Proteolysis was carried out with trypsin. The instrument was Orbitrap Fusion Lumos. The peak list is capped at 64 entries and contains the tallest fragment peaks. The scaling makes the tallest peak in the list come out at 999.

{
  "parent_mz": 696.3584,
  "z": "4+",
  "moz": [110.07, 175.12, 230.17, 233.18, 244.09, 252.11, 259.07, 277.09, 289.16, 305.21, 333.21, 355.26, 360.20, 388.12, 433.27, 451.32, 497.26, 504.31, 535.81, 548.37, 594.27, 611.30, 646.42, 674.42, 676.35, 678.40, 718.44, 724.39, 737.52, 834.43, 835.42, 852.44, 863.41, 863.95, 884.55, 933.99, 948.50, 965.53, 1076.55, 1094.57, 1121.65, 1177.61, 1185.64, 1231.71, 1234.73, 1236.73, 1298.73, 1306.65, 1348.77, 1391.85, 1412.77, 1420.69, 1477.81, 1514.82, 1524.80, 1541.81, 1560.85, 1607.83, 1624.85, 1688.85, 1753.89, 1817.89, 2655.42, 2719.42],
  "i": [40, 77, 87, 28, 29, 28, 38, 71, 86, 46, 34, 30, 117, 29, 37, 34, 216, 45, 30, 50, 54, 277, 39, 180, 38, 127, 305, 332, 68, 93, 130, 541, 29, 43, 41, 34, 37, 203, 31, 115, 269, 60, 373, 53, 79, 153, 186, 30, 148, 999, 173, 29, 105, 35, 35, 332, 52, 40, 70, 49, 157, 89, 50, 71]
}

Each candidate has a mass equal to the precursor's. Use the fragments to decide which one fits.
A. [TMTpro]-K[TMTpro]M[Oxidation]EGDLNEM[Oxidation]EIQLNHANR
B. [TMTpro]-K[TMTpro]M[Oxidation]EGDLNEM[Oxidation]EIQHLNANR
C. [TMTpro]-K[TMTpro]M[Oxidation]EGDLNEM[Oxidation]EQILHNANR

Choose A, [TMTpro]-K[TMTpro]M[Oxidation]EGDLNEM[Oxidation]EIQLNHANR. Count the b and y ions that match: 18 for A, 16 for B and 16 for C.

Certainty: 0.99
What each peak is: 110.07 = imm H, 175.12 = y(1), 244.09 = internal NE, 252.11 = internal NH, 259.07 = internal M[Oxidation]E-H2O, 277.09 = internal M[Oxidation]E, 289.16 = y(2), 305.21 = tag ion, 360.20 = y(3), 497.26 = y(4), 535.81 = b(4)++, 594.27 = y(5)-NH3, 611.30 = y(5), 724.39 = y(6), 737.52 = b(1), 835.42 = y(7)-NH3, 852.44 = y(7), 884.55 = b(2), 948.50 = y(8)-NH3, 965.53 = y(8), 1076.55 = y(9)-H2O, 1094.57 = y(9), 1121.65 = b(5)-CH4SO, 1177.61 = y(10)-CH4SO, 1185.64 = b(5), 1234.73 = b(6)-CH4SO, 1298.73 = b(6), 1306.65 = y(11)-CH4SO, 1348.77 = b(7)-CH4SO, 1412.77 = b(7), 1420.69 = y(12)-CH4SO, 1477.81 = b(8)-CH4SO, 1524.80 = b(8)-NH3, 1541.81 = b(8), 1624.85 = b(9)-CH4SO, 1688.85 = b(9), 1753.89 = b(10)-CH4SO, 1817.89 = b(10)